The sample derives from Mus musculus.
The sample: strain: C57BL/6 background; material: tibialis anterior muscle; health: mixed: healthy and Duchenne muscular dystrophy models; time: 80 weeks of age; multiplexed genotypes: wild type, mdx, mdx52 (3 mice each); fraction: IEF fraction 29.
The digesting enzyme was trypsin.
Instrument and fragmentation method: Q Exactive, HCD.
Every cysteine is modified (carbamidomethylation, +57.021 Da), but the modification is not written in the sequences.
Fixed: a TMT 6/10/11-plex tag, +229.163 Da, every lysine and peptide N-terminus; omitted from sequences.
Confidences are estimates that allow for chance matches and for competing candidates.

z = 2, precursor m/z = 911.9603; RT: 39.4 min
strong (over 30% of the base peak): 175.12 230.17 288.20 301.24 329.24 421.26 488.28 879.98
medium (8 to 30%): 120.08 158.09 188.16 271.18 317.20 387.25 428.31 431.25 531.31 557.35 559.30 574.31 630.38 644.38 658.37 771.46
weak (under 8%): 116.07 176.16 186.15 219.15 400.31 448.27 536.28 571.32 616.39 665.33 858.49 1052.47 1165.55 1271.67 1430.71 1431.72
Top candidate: SNQVLSGNEEDFVR (prob. 99%)
Modified residues: only the fixed ones; Elemental formula: C74[13C]4H124N21[15N]O28; Precursor error: +0.0 ppm; Bond coverage: 10 of 13; Observed mass: 1821.906 Da; Residues whose order the peaks leave open: G7-E9, F12-V13
Annotation:
ion	m/z
cleaved tag	230.17
y1	175.12
y3	421.26
b3	559.30
b4	658.37
y1-NH3	158.09
b5	771.46
Imm-F	120.08
b2	431.25
a3	531.31
a4	630.38
b1	317.20
y9	1052.47
y4	536.28
y10	1165.55
b6	858.49
y5	665.33